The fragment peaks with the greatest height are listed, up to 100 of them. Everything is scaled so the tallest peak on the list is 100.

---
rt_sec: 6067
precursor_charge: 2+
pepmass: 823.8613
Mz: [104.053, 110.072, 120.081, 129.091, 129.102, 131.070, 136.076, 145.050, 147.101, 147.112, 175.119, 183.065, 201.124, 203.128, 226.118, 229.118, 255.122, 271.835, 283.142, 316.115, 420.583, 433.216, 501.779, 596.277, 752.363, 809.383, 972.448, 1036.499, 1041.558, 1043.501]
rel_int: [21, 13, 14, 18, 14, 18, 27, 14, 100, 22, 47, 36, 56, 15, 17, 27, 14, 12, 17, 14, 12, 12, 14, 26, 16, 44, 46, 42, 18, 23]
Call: DLMDEAYGGVYGSNR
Probability correct: 99%
Other contenders: -
Modifications: none
Elemental formula: C69H103N19O26S
Calculated monoisotopic mass: 1645.7042 Da
Mass error: +2.3 ppm
Matched intensity: 47%
Species: Chlamydomonas reinhardtii
Order not shown by the fragments: D1-L2, M3-E5, G9-V10, G12-N14
Marked peaks:
104.05	imm(M)
136.08	imm(Y)
175.12	y1
201.12	a2
229.12	b2
316.12	DEA internal
433.22	y4
596.28	y5
752.36	y7
809.38	y8
972.45	y9
1043.50	y10

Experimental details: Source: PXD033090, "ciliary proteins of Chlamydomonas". Organism of origin: Chlamydomonas reinhardtii. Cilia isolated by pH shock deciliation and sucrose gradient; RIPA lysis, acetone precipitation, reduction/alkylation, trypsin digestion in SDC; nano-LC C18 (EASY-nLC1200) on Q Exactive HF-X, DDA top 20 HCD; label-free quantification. The sample: strain: 21gr (CC-1690, mt+); genotype: wild type; material: cilia. Protease: trypsin. Dissociation method: HCD.